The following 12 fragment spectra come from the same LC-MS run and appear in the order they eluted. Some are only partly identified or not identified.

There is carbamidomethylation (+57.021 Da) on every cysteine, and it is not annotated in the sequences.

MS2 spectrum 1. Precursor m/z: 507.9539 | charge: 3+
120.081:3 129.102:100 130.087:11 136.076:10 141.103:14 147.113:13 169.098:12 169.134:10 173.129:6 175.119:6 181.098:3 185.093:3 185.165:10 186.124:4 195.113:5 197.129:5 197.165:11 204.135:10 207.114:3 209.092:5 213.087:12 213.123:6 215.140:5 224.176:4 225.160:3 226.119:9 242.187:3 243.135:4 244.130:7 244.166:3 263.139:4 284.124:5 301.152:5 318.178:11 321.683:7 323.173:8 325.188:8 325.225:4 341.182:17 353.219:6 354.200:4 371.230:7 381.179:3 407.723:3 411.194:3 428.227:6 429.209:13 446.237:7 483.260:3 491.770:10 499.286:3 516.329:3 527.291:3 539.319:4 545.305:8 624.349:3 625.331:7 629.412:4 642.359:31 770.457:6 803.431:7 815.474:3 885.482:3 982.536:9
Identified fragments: 129.10 [y1-H2O] | 130.09 [y1-NH3] | 147.11 [y1] | 186.12 [y2-H2O] | 204.14 [y2] | 224.18 [b2-H2O] | 225.16 [b2-NH3] | 242.19 [b2] | 284.12 [int. APD] | 301.15 [y3-NH3] | 318.18 [y3] | 321.68 [y6++] | 325.19 [int. PVQ] | 325.23 [int. KPV] | 341.18 [int. PDK] | 353.22 [b3-H2O] | 354.20 [b3-NH3] | 371.23 [b3] | 381.18 [int. PAPD] | 428.23 [y4-H2O] | 429.21 [y4-NH3] | 446.24 [y4] | 483.26 [y9-NH3++] | 491.77 [y9++] | 527.29 [y10++] | 539.32 [b5] | 545.31 [y5] | 625.33 [y6-NH3] | 642.36 [y6] | 770.46 [y7] | 885.48 [y8] | 982.54 [y9]
Proposed sequence: KIEPAPDKPVQNGK via the M+1 peak, firm, 99%

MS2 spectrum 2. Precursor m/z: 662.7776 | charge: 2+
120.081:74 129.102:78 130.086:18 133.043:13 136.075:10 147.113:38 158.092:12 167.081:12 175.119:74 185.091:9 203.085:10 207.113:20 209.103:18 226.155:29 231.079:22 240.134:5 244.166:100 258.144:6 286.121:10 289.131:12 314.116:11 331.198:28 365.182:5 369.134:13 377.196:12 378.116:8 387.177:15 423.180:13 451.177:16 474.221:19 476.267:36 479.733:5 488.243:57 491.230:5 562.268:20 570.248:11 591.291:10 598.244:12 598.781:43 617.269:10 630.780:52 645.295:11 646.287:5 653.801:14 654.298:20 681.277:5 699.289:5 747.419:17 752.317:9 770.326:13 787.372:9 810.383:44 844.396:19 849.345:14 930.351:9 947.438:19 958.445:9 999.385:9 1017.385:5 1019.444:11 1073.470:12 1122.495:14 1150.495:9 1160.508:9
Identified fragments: 120.08 [immonium F] | 129.10 [y1-H2O] | 130.09 [y1-NH3] | 133.04 [immonium C(cam)] | 147.11 [y1] | 203.09 [a2] | 226.16 [y2-H2O] | 231.08 [b2] | 244.17 [y2] | 314.12 [b3-CH4SO] | 331.20 [y3] | 378.12 [b3] | 451.18 [b4-CH4SO] | 474.22 [y8++] | 491.23 [y4] | 562.27 [y5] | 598.24 [b5-CH4SO] | 630.78 [precursor-CH4SO++] | 646.29 [y6-NH3] | 699.29 [b6-CH4SO] | 770.33 [b7-CH4SO] | 810.38 [y7] | 947.44 [y8]
Proposed sequence: (ac)-MGM(ox)HFTACSPK, fair, 80%; or (ac)-M(ox)GMHFTACSPK, speculative, 5%
The fragments leave the site open.

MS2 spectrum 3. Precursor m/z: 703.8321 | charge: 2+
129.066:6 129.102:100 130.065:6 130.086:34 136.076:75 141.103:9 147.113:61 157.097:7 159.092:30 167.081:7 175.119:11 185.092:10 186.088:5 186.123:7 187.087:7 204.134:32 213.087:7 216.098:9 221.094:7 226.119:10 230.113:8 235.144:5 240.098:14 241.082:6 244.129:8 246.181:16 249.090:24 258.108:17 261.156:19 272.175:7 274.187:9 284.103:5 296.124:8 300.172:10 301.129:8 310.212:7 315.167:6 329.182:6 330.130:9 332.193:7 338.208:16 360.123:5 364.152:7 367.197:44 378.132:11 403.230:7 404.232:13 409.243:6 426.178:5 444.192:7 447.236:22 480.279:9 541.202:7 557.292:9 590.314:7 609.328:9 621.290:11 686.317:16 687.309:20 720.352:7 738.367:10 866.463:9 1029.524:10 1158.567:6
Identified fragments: 129.10 [y1-H2O] | 130.09 [y1-NH3] | 136.08 [immonium Y] | 147.11 [y1] | 185.09 [b2-CH4SO] | 221.09 [a2] | 246.18 [y2] | 249.09 [b2] | 315.17 [int. KEG] | 330.13 [int. EGE(me)] | 360.12 [b3-H2O] | 364.15 [int. GE(me)Y] | 378.13 [b3] | 409.24 [y3] | 541.20 [b4] | 609.33 [y5] | 720.35 [y6-H2O] | 738.37 [y6] | 866.46 [y7] | 1029.52 [y8] | 1158.57 [y9]
Proposed sequence: M(ox)TEYKEGE(me)YVK, fair, 80%; or M(ox)TEYKE(me)GEYVK, speculative, 5%
The fragments leave the site open.

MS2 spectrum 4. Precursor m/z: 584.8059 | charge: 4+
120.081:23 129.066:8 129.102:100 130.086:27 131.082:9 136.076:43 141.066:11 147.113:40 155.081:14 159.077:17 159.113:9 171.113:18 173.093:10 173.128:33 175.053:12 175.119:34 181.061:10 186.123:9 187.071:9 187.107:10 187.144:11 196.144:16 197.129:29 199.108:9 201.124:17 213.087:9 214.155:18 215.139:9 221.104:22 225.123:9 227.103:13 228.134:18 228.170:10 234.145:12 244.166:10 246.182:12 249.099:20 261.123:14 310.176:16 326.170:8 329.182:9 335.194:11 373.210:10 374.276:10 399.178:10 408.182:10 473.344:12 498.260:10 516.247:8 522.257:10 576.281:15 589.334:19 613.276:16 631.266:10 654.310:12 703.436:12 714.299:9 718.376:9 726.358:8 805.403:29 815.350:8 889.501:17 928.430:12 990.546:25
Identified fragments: 129.10 [y1-H2O] | 130.09 [y1-NH3] | 131.08 [a2] | 141.07 [b2-H2O] | 147.11 [y1] | 159.08 [b2] | 228.17 [y2-H2O] | 246.18 [y2] | 329.18 [int. TVQ] | 373.21 [int. TATV] | 374.28 [y3] | 408.18 [b9-H2O++] | 473.34 [y4] | 516.25 [b6] | 631.27 [b7] | 703.44 [y6] | 714.30 [b8-H2O] | 815.35 [b9-H2O] | 889.50 [y8] | 990.55 [y9]
Proposed sequence: TGGKDGDTTATVQITGETEVKVK via the M+1 peak, good, 90%

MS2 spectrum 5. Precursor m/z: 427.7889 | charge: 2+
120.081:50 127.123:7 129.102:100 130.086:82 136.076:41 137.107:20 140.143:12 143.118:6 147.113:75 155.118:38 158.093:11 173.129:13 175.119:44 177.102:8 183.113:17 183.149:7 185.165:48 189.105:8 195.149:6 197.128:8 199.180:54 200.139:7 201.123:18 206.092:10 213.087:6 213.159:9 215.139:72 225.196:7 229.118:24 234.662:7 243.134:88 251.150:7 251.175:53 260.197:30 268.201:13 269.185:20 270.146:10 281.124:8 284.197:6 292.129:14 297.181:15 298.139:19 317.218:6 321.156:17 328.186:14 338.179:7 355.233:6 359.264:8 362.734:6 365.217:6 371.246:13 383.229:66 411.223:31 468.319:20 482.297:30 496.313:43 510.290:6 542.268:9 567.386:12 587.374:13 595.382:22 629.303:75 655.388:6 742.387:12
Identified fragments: 129.10 [y1-H2O] | 130.09 [y1-NH3] | 147.11 [y1] | 251.18 [b2-NH3] | 260.20 [y2] | 268.20 [b2] | 328.19 [int. DIV] | 355.23 [a3] | 359.26 [y3] | 365.22 [b3-H2O] | 383.23 [b3] | 468.32 [a4] | 496.31 [b4] | 567.39 [a5] | 587.37 [y5] | 595.38 [b5]
Proposed sequence: (+26)-IKDIVLK, fair, 80%

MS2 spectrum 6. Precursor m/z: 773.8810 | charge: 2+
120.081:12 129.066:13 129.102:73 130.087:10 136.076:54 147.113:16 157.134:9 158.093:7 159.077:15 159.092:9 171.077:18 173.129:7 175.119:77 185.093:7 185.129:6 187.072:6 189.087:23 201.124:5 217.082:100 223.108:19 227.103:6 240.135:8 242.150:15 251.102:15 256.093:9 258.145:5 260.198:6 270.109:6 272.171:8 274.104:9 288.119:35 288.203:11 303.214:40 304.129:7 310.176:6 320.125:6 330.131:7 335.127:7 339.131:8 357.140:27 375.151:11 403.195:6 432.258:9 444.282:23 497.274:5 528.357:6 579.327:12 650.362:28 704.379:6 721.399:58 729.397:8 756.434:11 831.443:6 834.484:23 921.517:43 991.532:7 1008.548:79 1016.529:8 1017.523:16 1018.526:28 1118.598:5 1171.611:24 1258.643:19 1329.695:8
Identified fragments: 120.08 [immonium F] | 136.08 [immonium Y] | 157.13 [int. IA-CO] | 158.09 [y1-NH3] | 159.08 [int. AS] | 173.13 [int. SI-CO] | 175.12 [y1] | 185.13 [int. IA] | 187.07 [int. DA] | 189.09 [a2] | 201.12 [int. SI] | 217.08 [b2] | 223.11 [int. SY-CO] | 240.14 [int. EK-H2O] | 251.10 [int. SY] | 256.09 [int. DAS-H2O] | 258.15 [int. EK] | 270.11 [b3-H2O] | 274.10 [int. DAS] | 288.12 [b3] | 303.21 [y2] | 357.14 [b4-H2O] | 375.15 [b4] | 432.26 [y3] | 579.33 [y4] | 650.36 [y5] | 704.38 [y6-NH3] | 721.40 [y6] | 834.48 [y7] | 921.52 [y8] | 1008.55 [y9] | 1171.61 [y10] | 1258.64 [y11]
Proposed sequence: TDASYSSIAAFEKR via the M+1 peak, firm, 99%

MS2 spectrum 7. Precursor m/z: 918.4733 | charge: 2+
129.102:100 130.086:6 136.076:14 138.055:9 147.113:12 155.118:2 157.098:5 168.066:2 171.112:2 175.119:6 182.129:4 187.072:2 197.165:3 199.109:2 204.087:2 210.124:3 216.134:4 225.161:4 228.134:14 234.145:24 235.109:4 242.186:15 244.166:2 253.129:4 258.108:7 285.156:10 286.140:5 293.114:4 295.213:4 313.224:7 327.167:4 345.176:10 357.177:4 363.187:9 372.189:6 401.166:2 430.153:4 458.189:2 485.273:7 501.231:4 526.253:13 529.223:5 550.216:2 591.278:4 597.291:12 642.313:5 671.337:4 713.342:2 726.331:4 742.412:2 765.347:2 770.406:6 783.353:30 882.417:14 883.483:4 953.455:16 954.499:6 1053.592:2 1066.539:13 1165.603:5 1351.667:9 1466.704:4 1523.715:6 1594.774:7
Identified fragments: 129.10 [y1-H2O] | 130.09 [y1-NH3] | 136.08 [immonium Y] | 147.11 [y1] | 157.10 [int. VG] | 171.11 [int. AV] | 187.07 [int. GE] | 216.13 [y2-H2O] | 225.16 [b2-NH3] | 228.13 [int. AVG] | 234.15 [y2] | 235.11 [int. AY] | 242.19 [b2] | 258.11 [int. GEA] | 286.14 [int. GEV] | 293.11 [int. YE] | 295.21 [b3-H2O] | 313.22 [b3] | 345.18 [y3-H2O] | 357.18 [int. AVGE] | 363.19 [y3] | 372.19 [int. KAGN(deam)] | 401.17 [int. N(deam)GEV] | 485.27 [b5] | 526.25 [y4] | 597.29 [y5] | 671.34 [b7] | 726.33 [y6] | 742.41 [a8] | 765.35 [y7-H2O] | 770.41 [b8] | 783.35 [y7] | 882.42 [y8] | 883.48 [b9] | 953.46 [y9] | 1053.59 [b11] | 1066.54 [y10] | 1165.60 [y11] | 1351.67 [y13] | 1466.70 [y14] | 1523.72 [y15] | 1594.77 [y16]
Proposed sequence: LKAGN(deam)GEVIAVGEAYESK, firm, 99%

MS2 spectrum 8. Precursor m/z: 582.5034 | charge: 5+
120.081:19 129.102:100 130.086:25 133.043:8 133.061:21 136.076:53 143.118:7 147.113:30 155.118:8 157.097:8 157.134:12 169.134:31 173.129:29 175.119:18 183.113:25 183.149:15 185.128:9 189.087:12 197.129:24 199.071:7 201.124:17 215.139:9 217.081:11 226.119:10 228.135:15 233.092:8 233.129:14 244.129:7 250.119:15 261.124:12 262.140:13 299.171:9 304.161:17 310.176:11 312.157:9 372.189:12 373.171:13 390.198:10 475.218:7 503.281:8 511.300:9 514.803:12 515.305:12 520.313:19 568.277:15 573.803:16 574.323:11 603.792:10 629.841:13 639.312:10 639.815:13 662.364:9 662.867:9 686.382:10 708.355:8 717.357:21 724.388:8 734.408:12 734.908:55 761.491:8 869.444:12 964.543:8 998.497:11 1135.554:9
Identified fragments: 129.10 [y1-H2O] | 130.09 [y1-NH3] | 136.08 [immonium Y] | 147.11 [y1] | 173.13 [a2] | 183.11 [b2-H2O] | 201.12 [b2] | 228.14 [int. AVG] | 244.13 [y2-H2O] | 262.14 [y2] | 299.17 [int. AAVG] | 312.16 [b3-H2O] | 372.19 [y3-H2O] | 373.17 [y3-NH3] | 390.20 [y3] | 475.22 [int. PVYD] | 503.28 [y4] | 568.28 [y10++] | 574.32 [y5] | 603.79 [y11++] | 639.31 [y12++] | 639.82 [y12++ iso1] | 708.36 [y14-H2O++] | 717.36 [y14++] | 869.44 [y8] | 998.50 [y9] | 1135.55 [y10]
Proposed sequence: LSEPVYDKTSIAAVGVAAHETGHAIQDK via the M+1 peak, good, 90%

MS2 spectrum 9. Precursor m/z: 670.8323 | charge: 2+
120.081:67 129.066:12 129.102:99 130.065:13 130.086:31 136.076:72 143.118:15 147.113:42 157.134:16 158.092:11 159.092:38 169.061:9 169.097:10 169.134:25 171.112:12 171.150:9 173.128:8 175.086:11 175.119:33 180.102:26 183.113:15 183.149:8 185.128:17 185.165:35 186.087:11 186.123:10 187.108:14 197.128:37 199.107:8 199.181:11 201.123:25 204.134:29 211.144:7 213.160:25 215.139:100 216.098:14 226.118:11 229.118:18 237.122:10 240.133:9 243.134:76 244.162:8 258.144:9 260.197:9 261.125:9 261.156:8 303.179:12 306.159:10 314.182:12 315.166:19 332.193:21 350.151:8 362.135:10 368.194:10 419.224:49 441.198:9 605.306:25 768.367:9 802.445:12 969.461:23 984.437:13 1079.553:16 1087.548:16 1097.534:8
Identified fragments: 129.10 [y1-H2O] | 130.09 [y1-NH3] | 136.08 [immonium Y] | 147.11 [y1] | 159.09 [immonium W] | 186.12 [y2-H2O] | 187.11 [y2-NH3] | 204.13 [y2] | 215.14 [a2] | 243.13 [b2] | 314.18 [y3-H2O] | 315.17 [y3-NH3] | 332.19 [y3] | 419.22 [y4] | 605.31 [y5] | 768.37 [y6] | 984.44 [y8] | 1097.53 [y9]
Proposed sequence: IEIDTYWSQGK via the M+1 peak, firm, 99%

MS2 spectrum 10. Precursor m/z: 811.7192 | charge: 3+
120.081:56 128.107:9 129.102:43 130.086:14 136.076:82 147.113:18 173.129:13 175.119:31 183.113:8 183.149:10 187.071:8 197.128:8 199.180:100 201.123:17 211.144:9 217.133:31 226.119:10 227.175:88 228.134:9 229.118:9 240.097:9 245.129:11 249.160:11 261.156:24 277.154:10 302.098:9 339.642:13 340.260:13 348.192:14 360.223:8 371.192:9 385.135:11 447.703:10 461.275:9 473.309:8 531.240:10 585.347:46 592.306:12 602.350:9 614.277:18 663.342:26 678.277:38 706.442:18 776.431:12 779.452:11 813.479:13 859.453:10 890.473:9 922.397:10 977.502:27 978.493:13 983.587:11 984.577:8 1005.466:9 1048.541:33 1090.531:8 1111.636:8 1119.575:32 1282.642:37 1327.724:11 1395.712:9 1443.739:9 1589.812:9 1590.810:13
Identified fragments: 120.08 [immonium F] | 129.10 [y1-H2O] | 130.09 [y1-NH3] | 136.08 [immonium Y] | 147.11 [y1] | 261.16 [y2] | 339.64 [b6++] | 360.22 [y3] | 371.19 [int. LEQ] | 473.31 [y4] | 531.24 [b5] | 592.31 [y11-NH3++] | 602.35 [y5] | 614.28 [b6-CH4SO] | 678.28 [b6] | 859.45 [y7] | 922.40 [b8] | 1005.47 [b9-CH4SO]
Proposed sequence: KSEEGM(ox)PFFYGGNLEQELVNK via the M+1 peak, good, 85%

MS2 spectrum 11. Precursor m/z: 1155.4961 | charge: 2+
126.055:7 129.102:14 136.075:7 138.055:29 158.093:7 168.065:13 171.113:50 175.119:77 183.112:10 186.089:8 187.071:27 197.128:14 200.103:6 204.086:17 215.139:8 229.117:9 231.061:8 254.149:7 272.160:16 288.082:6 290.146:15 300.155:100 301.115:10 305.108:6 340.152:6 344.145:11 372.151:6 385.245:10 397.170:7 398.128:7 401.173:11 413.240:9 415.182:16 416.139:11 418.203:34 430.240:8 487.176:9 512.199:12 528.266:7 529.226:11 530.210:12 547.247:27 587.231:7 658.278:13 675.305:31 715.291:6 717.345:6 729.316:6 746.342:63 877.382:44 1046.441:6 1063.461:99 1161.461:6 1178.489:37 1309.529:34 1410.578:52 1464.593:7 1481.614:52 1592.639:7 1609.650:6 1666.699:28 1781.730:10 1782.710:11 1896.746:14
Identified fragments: 158.09 [y1-NH3] | 171.11 [b2] | 175.12 [y1] | 186.09 [int. GQ] | 187.07 [int. GE] | 200.10 [int. QA] | 229.12 [int. ID] | 231.06 [int. DD] | 272.16 [a3] | 288.08 [int. DDG] | 290.15 [y2] | 300.16 [b3] | 301.12 [int. DGQ] | 344.15 [int. IDD] | 372.15 [int. DGQA] | 385.25 [a4] | 413.24 [b4] | 415.18 [int. GEID] | 416.14 [int. DDGQ] | 418.20 [y3] | 528.27 [b5] | 547.25 [y4] | 658.28 [y5-NH3] | 675.31 [y5] | 729.32 [y6-NH3] | 746.34 [y6] | 877.38 [y7] | 1046.44 [y8-NH3] | 1063.46 [y8] | 1161.46 [y9-NH3] | 1178.49 [y9] | 1309.53 [y10] | 1410.58 [y11] | 1464.59 [y12-NH3] | 1481.61 [y12] | 1592.64 [y13-NH3] | 1666.70 [y14] | 1781.73 [y15] | 1896.75 [y16]
Proposed sequence: IGEIDDGQATMDWMAQEQDR via the M+1 peak, firm, 99%

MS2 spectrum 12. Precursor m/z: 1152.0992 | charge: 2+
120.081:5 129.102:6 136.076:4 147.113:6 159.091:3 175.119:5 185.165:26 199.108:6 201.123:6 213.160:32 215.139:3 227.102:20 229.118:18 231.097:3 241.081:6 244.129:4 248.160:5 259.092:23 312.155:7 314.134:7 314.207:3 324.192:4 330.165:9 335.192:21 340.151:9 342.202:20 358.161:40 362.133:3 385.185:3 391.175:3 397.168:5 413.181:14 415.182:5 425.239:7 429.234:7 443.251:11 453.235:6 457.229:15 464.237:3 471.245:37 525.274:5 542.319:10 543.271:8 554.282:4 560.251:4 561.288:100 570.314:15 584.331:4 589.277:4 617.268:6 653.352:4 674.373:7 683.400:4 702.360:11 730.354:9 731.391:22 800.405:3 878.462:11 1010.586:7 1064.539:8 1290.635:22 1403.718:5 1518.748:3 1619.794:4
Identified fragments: 120.08 [immonium F] | 129.10 [y1-H2O] | 147.11 [y1] | 159.09 [immonium W] | 185.17 [a2] | 199.11 [int. PE-CO] | 201.12 [int. VE-CO] | 213.16 [b2] | 215.14 [int. LT] | 227.10 [int. PE] | 229.12 [int. VE] | 231.10 [int. EE-CO] | 241.08 [int. EE-H2O] | 248.16 [y2] | 259.09 [int. EE] | 312.16 [int. LTD-H2O] | 314.13 [int. PES] | 314.21 [a3] | 324.19 [b3-H2O] | 330.17 [int. LTD] | 335.19 [y3] | 340.15 [int. VEE-H2O] | 342.20 [b3] | 358.16 [int. VEE] | 391.18 [int. WFG] | 413.18 [int. PEW] | 415.18 [int. PEST] | 429.23 [int. VLTD] | 443.25 [a4] | 453.24 [b4-H2O] | 457.23 [int. VEEV] | 464.24 [y4] | 471.25 [b4] | 542.32 [a5] | 543.27 [y5-H2O] | 560.25 [int. PEWF] | 561.29 [y5] | 570.31 [b5] | 617.27 [int. PEWFG] | 674.37 [y6] | 683.40 [b6] | 702.36 [y12++] | 730.35 [int. PEWFGL] | 731.39 [y7] | 878.46 [y8] | 1064.54 [y9] | 1290.64 [y11] | 1403.72 [y12] | 1518.75 [y13] | 1619.79 [y14]
Proposed sequence: IVEEVLTDLPEWFGLPESTK via the M+1 peak, firm, 99%

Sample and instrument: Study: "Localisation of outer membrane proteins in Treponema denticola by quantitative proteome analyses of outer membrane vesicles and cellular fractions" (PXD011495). The sample material stems from Treponema denticola ATCC 35405. The sample: strain: ATCC 35405. Proteins were proteolysed with trypsin. Spectra were acquired on Q Exactive.